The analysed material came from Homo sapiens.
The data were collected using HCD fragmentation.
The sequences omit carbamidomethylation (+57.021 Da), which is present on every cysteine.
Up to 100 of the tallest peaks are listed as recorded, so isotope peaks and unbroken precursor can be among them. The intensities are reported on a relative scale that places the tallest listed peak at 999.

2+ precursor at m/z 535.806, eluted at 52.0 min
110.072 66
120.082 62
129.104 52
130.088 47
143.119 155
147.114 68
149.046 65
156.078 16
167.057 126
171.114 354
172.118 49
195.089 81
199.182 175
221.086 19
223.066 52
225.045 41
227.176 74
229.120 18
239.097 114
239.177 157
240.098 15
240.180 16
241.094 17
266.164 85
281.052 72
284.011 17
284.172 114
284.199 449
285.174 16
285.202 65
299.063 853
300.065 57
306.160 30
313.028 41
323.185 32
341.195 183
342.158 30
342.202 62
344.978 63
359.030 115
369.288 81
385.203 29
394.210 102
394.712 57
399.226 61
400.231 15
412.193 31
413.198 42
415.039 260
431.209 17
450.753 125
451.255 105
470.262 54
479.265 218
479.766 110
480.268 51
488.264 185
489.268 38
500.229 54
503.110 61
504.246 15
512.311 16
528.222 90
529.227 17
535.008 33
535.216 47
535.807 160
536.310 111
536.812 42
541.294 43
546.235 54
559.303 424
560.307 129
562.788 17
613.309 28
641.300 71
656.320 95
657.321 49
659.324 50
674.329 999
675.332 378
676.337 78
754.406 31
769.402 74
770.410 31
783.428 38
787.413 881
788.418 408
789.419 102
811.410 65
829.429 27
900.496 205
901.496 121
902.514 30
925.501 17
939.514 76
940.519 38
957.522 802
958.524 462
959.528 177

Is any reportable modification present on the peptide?
Negative.

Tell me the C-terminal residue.
Lysine, i.e. K.

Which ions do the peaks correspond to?
110.072 imm. H
120.082 imm. F
129.104 y1-H2O
130.088 y1-NH3
143.119 a2
147.114 y1
171.114 b2
172.118 b2 isotope
195.089 internal GH
199.182 internal LL-CO
227.176 internal LL
229.120 internal LD
266.164 y2-H2O
284.172 y2
284.199 b3
285.174 y2 isotope
285.202 b3 isotope
323.185 y3-H2O
341.195 y3
342.158 internal FGH
342.202 internal LLD
385.203 y7-H2O++
394.210 y7++
394.712 y7++ isotope
399.226 internal GLLD
400.231 internal GLLD isotope
413.198 internal AFGH
450.753 y8++
451.255 y8++ isotope
470.262 y9-H2O++
479.265 y9++
479.766 y9++ isotope
480.268 y9++ 2nd isotope
488.264 y4
489.268 y4 isotope
512.311 b5
535.807 p++
536.310 p++ isotope
536.812 p++ 2nd isotope
559.303 y5
560.307 y5 isotope
656.320 y6-H2O
657.321 y6-H2O isotope
674.329 y6
675.332 y6 isotope
676.337 y6 2nd isotope
769.402 y7-H2O
770.410 y7-H2O isotope
787.413 y7
788.418 y7 isotope
789.419 y7 2nd isotope
900.496 y8
901.496 y8 isotope
939.514 y9-H2O
940.519 y9-H2O isotope
957.522 y9
958.524 y9 isotope
959.528 y9 2nd isotope

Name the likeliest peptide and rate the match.
1. IGLLDAFGHK: firm, 99%

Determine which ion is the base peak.
m/z 674.329 is assigned as y6, that is, the last 6 residues (DAFGHK), charge 1+.

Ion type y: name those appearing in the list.
y1, y2, y3, y4, y5, y6, y7, y8 and y9.